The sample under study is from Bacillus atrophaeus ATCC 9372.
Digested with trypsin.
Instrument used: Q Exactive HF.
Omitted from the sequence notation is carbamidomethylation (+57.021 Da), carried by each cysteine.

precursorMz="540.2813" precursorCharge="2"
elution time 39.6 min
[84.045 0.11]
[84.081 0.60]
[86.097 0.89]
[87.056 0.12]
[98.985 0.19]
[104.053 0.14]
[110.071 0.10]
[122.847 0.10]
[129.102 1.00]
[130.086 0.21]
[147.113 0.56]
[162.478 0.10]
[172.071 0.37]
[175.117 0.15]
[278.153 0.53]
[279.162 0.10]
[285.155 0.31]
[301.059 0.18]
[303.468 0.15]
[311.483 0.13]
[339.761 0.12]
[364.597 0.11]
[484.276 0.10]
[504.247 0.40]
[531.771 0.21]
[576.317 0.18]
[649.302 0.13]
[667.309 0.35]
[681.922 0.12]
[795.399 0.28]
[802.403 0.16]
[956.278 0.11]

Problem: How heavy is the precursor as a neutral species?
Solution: 1078.548 Da, obtained as 2 × (m/z − 1.00728).

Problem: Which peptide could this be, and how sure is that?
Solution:
1. NGIKYPEMK (99%)

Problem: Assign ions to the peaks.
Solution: immonium E-H2O = 84.045; immonium K-NH3 = 84.081; immonium L/I = 86.097; a1 = 87.056; immonium M = 104.053; y1-H2O = 129.102; y1-NH3 = 130.086; y1 = 147.113; b2 = 172.071; y2 = 278.153; b3 = 285.155; y4 = 504.247; p-NH3^2 = 531.771; b5 = 576.317; y5-H2O = 649.302; y5 = 667.309; y6 = 795.399; b7 = 802.403

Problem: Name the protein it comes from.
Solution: Glycosyltransferase (BATR1942_14760, A0ABM5M178), residues 204 to 212.

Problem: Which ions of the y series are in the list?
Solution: y1, y2, y4, y5 and y6.

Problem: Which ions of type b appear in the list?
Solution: b2, b3, b5 and b7.